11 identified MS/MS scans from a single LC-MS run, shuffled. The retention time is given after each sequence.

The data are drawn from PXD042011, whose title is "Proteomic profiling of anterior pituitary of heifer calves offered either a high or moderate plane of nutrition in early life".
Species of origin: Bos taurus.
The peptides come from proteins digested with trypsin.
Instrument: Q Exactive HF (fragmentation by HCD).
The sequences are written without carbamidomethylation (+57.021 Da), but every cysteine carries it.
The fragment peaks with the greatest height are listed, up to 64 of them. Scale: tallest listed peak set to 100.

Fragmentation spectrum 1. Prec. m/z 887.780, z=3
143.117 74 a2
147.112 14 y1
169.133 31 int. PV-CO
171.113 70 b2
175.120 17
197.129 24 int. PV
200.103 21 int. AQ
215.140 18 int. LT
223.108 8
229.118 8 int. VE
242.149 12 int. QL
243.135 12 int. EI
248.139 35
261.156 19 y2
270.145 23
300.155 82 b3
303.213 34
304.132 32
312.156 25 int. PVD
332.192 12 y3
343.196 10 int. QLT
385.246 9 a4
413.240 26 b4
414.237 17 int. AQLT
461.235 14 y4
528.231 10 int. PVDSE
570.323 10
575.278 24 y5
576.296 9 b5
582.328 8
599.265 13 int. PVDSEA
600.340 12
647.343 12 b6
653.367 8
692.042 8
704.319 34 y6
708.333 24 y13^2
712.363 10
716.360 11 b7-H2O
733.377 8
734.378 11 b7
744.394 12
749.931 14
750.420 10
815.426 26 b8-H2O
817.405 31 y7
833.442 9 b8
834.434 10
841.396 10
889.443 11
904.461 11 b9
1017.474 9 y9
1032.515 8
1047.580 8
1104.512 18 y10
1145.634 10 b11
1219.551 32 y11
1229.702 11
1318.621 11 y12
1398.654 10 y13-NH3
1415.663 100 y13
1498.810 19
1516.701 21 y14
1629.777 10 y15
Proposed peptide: AVEIYASVAQLTPVDSEALENEANK - confident, 99%
Eluted at 81.7 min

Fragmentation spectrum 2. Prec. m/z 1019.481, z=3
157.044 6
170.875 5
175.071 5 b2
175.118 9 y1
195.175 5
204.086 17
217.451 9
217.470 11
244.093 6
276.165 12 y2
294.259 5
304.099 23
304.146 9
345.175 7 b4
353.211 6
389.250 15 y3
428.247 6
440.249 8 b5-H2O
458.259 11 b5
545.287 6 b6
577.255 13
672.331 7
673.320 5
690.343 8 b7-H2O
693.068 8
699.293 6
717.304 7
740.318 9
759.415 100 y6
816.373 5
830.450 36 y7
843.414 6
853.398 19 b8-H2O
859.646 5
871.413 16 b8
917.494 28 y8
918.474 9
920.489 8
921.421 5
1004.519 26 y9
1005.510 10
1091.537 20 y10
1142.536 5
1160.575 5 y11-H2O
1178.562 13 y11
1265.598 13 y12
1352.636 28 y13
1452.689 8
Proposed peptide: SSLGLSYYPTSSSTSSVSSSSSSAPSWLTR - confident, 99%
Eluted at 73.2 min

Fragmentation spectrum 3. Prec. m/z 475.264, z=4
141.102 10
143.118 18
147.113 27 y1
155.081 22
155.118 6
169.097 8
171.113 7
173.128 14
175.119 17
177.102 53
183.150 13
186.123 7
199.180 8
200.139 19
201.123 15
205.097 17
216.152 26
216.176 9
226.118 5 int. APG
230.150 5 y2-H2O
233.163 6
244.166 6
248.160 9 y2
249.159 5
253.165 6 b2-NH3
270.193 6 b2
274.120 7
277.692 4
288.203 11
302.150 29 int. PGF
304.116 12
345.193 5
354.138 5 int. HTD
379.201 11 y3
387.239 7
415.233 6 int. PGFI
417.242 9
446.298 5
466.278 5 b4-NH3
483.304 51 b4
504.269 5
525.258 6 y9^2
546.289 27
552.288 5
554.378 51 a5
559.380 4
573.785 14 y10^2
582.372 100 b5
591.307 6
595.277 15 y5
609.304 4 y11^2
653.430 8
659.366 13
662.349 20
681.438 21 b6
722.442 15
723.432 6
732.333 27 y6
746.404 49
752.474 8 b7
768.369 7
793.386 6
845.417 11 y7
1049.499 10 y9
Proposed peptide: IRVNVVAPGFIHTDMTK - confident, 99%
Eluted at 56.1 min

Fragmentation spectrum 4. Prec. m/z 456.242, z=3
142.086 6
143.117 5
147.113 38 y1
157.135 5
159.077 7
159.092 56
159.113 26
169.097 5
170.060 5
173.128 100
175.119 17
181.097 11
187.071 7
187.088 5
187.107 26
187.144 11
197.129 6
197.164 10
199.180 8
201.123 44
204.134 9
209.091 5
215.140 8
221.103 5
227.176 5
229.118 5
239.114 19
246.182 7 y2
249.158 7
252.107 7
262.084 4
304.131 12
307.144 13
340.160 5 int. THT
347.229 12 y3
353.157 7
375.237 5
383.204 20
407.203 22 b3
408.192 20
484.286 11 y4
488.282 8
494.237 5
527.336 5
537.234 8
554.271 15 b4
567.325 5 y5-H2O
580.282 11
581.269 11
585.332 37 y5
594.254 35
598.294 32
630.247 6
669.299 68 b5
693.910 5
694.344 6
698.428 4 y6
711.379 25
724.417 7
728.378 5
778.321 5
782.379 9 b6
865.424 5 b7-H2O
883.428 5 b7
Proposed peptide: RYSFDITHTVK - confident, 99%
Eluted at 32.4 min

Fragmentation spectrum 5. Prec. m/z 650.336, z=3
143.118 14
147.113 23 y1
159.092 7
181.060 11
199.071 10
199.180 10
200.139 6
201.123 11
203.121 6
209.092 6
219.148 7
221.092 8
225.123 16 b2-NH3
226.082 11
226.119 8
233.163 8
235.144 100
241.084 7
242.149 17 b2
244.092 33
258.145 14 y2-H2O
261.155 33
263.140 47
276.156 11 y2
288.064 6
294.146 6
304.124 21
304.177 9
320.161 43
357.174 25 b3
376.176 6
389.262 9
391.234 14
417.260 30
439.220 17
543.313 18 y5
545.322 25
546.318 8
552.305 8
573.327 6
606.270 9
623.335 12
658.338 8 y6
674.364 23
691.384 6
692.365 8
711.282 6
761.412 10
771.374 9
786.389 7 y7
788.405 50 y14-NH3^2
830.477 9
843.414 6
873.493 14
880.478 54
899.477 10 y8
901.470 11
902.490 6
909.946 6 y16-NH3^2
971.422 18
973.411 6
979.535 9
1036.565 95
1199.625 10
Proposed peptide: LQDLENSLHLQDGPLEK - confident, 99%
Eluted at 59.5 min

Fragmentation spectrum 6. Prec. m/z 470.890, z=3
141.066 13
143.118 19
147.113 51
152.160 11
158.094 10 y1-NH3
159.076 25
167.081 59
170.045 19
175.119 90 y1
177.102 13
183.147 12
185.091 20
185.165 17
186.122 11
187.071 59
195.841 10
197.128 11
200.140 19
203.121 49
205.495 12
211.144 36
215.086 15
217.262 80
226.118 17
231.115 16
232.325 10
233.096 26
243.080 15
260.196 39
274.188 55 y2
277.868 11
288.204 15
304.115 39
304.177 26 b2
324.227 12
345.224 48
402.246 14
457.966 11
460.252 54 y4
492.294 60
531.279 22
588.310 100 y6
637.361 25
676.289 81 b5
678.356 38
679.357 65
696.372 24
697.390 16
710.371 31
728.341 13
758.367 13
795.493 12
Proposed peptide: RFPCDFGAGEVR - confident, 99%
Eluted at 39.7 min

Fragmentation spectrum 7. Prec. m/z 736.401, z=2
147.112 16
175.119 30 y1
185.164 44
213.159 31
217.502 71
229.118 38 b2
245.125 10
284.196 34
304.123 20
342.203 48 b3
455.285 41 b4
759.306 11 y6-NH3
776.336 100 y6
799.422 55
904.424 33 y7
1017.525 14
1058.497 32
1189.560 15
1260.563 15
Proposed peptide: VELLLKPESQCR - confident, 99%
Eluted at 37.4 min

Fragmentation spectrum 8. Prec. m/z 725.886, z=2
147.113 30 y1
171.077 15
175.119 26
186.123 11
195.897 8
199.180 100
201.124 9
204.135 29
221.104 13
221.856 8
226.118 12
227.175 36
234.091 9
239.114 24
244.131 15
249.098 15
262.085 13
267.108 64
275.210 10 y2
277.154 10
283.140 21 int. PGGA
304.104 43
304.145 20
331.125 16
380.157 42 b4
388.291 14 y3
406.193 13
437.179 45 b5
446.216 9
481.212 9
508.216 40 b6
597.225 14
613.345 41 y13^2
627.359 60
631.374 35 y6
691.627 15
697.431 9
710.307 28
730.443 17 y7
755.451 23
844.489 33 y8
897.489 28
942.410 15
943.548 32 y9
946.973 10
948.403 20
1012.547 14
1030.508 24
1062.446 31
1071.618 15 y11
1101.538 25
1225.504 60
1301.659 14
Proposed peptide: [Gln->pyro-Glu]-QNPGGAVNVGADIKK - confident, 99%
Likely interfering peptide: HESENLYSIACDKPQQVR, charge 3, m/z 725.35; its peaks: y1 = 175.12, b2 = 267.11, b5 = 597.23, y5 = 627.36, b6 = 710.31, y6 = 755.45, y8 = 1030.51, y11 = 1301.66
Eluted at 31.9 min

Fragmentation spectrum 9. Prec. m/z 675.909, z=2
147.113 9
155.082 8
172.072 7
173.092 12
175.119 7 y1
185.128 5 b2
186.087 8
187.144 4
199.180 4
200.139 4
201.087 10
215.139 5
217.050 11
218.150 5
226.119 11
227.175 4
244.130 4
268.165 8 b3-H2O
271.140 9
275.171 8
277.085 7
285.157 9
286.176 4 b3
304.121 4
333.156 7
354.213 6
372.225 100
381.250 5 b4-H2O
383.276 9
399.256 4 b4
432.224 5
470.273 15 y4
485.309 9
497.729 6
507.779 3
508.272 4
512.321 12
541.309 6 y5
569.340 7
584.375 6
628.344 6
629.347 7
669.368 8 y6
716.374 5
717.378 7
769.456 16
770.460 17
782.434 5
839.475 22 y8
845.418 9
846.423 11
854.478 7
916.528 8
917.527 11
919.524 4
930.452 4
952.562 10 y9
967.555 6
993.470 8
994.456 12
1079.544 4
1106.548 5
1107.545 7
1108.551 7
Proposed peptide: LATLLGLQAPPTR - confident, 99%
Likely interfering peptide: RLLEGM[Oxidation]EM[Oxidation]IFGQVIPGAK, charge 3, m/z 674.36; its peaks: y1 = 147.11, y2 = 218.15, y3 = 275.17, y4 = 372.23, b3 = 383.28, y5 = 485.31, b4 = 512.32, b5 = 569.34, y6 = 584.38, b6 = 716.37, y8 = 769.46, b7 = 845.42, y9 = 916.53
Eluted at 67.1 min

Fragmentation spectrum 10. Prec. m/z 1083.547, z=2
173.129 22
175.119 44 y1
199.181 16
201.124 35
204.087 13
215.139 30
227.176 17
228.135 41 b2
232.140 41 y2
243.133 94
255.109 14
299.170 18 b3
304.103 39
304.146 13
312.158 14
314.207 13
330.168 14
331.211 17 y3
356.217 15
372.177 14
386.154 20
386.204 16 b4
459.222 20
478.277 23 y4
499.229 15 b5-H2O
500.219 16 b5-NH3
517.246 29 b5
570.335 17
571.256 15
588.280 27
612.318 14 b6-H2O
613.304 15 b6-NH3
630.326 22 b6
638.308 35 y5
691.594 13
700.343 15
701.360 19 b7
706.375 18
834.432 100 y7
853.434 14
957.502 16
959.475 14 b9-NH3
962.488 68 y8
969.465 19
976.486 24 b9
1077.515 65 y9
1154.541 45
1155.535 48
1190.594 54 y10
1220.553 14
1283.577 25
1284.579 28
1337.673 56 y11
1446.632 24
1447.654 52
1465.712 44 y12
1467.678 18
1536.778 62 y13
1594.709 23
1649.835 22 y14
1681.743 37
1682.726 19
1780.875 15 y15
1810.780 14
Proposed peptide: INASMLAQFIDQPVCFVGR - confident, 99%
Likely interfering peptide: IEIESFYEGEDFSETLTR, charge 2, m/z 1083.00; its peaks: b2 = 243.13, b3 = 356.22, y6 = 706.38, y11 = 1283.58, y12 = 1446.63
Eluted at 98.7 min

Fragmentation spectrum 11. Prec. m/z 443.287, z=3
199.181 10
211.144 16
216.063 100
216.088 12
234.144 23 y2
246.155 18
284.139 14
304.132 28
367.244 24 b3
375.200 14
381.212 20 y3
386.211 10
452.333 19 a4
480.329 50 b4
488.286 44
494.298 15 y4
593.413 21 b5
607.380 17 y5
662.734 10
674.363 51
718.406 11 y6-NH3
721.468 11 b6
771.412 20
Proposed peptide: RPLILQLIFSK - confident, 99%
Eluted at 93.9 min